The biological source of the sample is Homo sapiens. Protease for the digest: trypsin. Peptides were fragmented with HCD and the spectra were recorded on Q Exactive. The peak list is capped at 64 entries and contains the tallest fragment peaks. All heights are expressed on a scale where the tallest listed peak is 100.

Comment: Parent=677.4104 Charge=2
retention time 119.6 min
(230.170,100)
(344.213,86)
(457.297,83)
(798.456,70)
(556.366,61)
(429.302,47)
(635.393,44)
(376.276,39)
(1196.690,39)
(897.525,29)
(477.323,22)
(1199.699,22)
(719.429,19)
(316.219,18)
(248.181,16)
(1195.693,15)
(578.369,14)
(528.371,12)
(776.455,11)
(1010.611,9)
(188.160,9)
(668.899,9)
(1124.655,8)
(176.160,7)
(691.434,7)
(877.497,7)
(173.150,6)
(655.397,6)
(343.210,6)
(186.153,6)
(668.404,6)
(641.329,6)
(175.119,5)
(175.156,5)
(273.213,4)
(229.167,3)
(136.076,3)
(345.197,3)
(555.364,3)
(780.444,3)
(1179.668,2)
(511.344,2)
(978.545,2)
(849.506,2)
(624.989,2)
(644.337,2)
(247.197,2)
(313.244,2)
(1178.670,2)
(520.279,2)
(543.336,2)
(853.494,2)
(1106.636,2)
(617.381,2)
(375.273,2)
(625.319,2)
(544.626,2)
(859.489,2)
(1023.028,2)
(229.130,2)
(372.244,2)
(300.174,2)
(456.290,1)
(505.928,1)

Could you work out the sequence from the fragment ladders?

Given a precursor m/z of 677.4104 and a charge of 2+, the neutral mass equals 1352.806 Da.

y series, read from the C-terminus, beginning at water plus a proton (19.018):
y1 376.276: +357.258 = K(+229.16)
y2 477.323: +101.047 = T
y3 578.369: +101.046 = T
y4 635.393: +57.024 = G
y5 798.456: +163.063 = Y
y6 897.525: +99.069 = V
y7 1010.611: +113.086 = L/I
From the final y ion to the whole peptide (MH+): 343.20 = N with the terminal +229.16

The b series is read from the N-terminus and starts from a proton (1.007):
b1 344.213: +343.206 = N with the terminal +229.16
b2 457.297: +113.084 = L/I
b3 556.366: +99.069 = V
b4 719.429: +163.063 = Y
b5 776.455: +57.026 = G
b6 877.497: +101.042 = T
b7 978.545: +101.048 = T
Gap from the last b ion to MH+ - H2O: 357.26 = K(+229.16)

This spectrum was matched to (+229.16)-NLVYGTTK(+229.16), which has a computed mass of 1352.807 Da. Caveat: nothing in these steps tells L from I.

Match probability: 0.99
Annotated peaks: 230.170 -> cleaved tag, 344.213 -> b1+, 457.297 -> b2+, 798.456 -> y5+, 556.366 -> b3+, 429.302 -> a2+, 635.393 -> y4+, 376.276 -> y1+, 897.525 -> y6+, 477.323 -> y2+, 719.429 -> b4+, 316.219 -> a1+, 578.369 -> y3+, 528.371 -> a3+, 776.455 -> b5+, 1010.611 -> y7+, 668.899 -> parent-NH3++, 691.434 -> a4+, 877.497 -> b6+, 668.404 -> parent-H2O++, 136.076 -> immonium Y, 780.444 -> y5-H2O+, 978.545 -> b7+, 849.506 -> a6+, 617.381 -> y4-H2O+, 859.489 -> b6-H2O+